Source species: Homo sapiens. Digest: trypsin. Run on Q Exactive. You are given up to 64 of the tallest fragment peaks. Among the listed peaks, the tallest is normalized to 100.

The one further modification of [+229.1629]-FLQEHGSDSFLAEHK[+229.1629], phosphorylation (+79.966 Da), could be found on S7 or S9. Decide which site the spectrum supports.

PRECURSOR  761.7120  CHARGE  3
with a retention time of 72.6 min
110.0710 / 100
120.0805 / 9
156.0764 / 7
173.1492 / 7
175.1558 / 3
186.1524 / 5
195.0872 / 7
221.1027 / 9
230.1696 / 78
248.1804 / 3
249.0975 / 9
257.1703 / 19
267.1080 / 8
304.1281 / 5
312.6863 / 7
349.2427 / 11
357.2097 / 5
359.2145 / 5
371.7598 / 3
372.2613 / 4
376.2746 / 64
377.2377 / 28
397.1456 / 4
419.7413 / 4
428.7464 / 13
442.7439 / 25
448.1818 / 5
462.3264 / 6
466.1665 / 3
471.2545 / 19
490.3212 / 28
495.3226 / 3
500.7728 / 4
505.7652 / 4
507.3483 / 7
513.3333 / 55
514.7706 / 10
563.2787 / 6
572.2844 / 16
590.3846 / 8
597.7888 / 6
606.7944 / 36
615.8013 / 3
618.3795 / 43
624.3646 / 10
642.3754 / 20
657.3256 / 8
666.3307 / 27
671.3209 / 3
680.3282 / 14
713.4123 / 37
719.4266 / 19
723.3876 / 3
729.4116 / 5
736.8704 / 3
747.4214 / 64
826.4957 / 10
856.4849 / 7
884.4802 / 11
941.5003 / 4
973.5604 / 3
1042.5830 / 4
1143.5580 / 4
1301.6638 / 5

Modified at S9: [+229.1629]-FLQEHGSDS[+79.9663]FLAEHK[+229.1629]. b7 2+ at 514.7706, b8 2+ at 572.2844 and b8 at 1143.5580: consistent with S9, not with S7.

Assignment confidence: confident
Matched peaks:
imm(H): 110.07
imm(F): 120.08
HG internal: 195.09
whole tag: 230.17
EH-H2O internal: 249.10
y2 2+: 257.17
EH internal: 267.11
y3-H2O 2+: 312.69
a1: 349.24
y4 2+: 357.21
y1: 376.27
b1: 377.24
HGSD internal: 397.15
b5 2+: 442.74
a2: 462.33
b6 2+: 471.25
b2: 490.32
y2-H2O: 495.32
b7-H2O 2+: 505.77
y2: 513.33
b7 2+: 514.77
b8-H2O 2+: 563.28
b8 2+: 572.28
a3: 590.38
b9-H3PO4 2+: 606.79
b3: 618.38
y3-H2O: 624.36
y3: 642.38
b10-H3PO4 2+: 680.33
y4: 713.41
a4: 719.43
b4-H2O: 729.41
b11-H3PO4 2+: 736.87
b4: 747.42
y5: 826.50
a5: 856.48
b5: 884.48
b6: 941.50
y6: 973.56
y7-H3PO4: 1042.58
b8: 1143.56
y10-H3PO4: 1301.66